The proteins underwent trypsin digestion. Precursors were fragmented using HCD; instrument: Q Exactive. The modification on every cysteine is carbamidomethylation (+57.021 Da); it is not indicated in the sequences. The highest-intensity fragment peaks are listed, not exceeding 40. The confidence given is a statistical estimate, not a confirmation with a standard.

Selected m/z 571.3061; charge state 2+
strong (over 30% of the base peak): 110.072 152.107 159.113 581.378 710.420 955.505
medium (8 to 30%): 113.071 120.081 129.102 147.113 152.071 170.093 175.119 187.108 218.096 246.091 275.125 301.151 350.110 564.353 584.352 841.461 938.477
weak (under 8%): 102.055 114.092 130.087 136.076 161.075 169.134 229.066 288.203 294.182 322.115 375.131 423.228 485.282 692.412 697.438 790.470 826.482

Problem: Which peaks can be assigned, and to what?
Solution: 175.119 = y(1) +R; 288.203 = y(2) +L; 581.378 = y(4) +PK[Crotonyl]; 710.420 = y(5) +E; 841.461 = y(6) +M; 955.505 = y(7) +N; 187.108 = b(2) +SV; 301.151 = b(3) +N; 564.353 = y(4)-17; 692.412 = y(5)-18; 938.477 = y(7)-17; 159.113 = a(2); 218.096 = int. NM-28; 246.091 = int. NM; 294.182 = int. PK[Crotonyl]; 375.131 = int. NME; 423.228 = int. EPK[Crotonyl]; 102.055 = imm. E

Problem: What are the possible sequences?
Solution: SVNMEPK[Crotonyl]LR
Posterior probability: 90%